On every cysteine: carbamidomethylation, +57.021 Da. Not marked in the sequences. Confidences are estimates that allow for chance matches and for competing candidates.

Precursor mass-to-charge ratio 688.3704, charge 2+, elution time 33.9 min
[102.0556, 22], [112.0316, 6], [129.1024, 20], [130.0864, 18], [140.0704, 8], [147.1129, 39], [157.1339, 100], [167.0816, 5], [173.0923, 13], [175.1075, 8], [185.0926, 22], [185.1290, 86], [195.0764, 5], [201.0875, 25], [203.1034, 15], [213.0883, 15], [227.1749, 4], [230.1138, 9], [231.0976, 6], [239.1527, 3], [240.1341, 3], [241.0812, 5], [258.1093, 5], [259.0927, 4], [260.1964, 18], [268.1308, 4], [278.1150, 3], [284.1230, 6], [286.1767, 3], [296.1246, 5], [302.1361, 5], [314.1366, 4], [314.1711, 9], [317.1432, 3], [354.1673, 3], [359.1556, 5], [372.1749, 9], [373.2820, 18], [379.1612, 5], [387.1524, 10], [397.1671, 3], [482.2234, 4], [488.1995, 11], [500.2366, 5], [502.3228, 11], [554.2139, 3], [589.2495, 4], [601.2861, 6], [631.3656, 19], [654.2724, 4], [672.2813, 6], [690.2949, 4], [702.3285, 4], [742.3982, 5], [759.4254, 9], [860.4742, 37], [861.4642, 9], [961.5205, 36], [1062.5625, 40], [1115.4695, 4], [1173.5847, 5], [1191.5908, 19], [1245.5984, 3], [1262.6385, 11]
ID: LAETTTQEELIK
Chance of being right: 99%
Calculated mass: 1374.7242 Da
Mass error: +1.5 ppm
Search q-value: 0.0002
Precursor neutral mass: 1374.726 Da
Residues the ladder does not order: none
Peak annotations:
immonium E	102.06
y1-H2O	129.10
y1-NH3	130.09
y1	147.11
a2	157.13
AE-CO internal	173.09
TT-CO internal	175.11
TT-H2O internal	185.09
b2	185.13
AE internal	201.09
TT internal	203.10
ET-H2O internal	213.09
LI internal	227.17
TQ internal	230.11
ET internal	231.10
EE-H2O internal	241.08
QE internal	258.11
EE internal	259.09
y2	260.20
AET-H2O internal	284.12
a3	286.18
AET internal	302.14
b3	314.17
EEL-H2O internal	354.17
TQE internal	359.16
EEL internal	372.17
y3	373.28
QEE internal	387.15
TQEE internal	488.20
QEEL internal	500.24
y4	502.32
y5	631.37
y6-NH3	742.40
y6	759.43
y7	860.47
y8	961.52
y9	1062.56
y10-H2O	1173.58
y11	1262.64

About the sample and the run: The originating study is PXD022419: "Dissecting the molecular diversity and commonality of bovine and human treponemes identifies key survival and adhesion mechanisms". Experimental condition: organism: Treponema pedis; material: cell pellet. The proteins underwent trypsin digestion. MS used: Q Exactive.